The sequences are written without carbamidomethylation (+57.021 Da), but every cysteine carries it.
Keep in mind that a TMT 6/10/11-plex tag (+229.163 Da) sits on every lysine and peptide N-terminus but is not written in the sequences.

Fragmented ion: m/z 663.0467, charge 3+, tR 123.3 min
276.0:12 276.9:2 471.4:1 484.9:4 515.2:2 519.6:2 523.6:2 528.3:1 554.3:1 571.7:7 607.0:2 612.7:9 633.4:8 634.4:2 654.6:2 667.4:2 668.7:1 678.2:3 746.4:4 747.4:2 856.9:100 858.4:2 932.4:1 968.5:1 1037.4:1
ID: VPQLPGFSWIKPC - very strong, 99%
Formula: C89[13C]8H149N19[15N]2O21S | Calculated monoisotopic mass: 1986.1167 Da | Precursor mass error: +0.8 ppm | Share of listed intensity explained: 81% | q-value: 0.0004 | Protein match: Arginase-2, mitochondrial (Arg2, O08691) | Organism: Mus musculus | Neutral mass: 1986.118 Da | Peptide ends: one end was not made by the enzyme | Order not shown by the fragments: V1-Q3, L4-F7, S8-I10, P12-C13
Assigned peaks: 856.9 [b(11) 2+], 276.0 [y(2)], 612.7 [y(8) 2+ or b(9)-H2O 2+], 633.4 [y(3)], 484.9 [b(7) 2+], 678.2 [b(10) 2+], 634.4 [y(3) 13C], 968.5 [b(7)], 554.3 [b(3)]

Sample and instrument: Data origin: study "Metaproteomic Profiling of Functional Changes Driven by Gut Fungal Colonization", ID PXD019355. Source organism: Mus musculus. Jejunal tissue lysed by bead-beating, trypsin digested, TMT 6-plex labelled, C18 nanoLC 120 min gradient, Orbitrap Fusion Lumos with MS2 and MS3 (SPS) acquisition. Conditions of this sample: material: jejunal tissue. Proteins were digested with trypsin. Fragmentation was carried out by CID, with Orbitrap Fusion Lumos as the instrument. The fragment scans are low resolution (about ±0.5 m/z).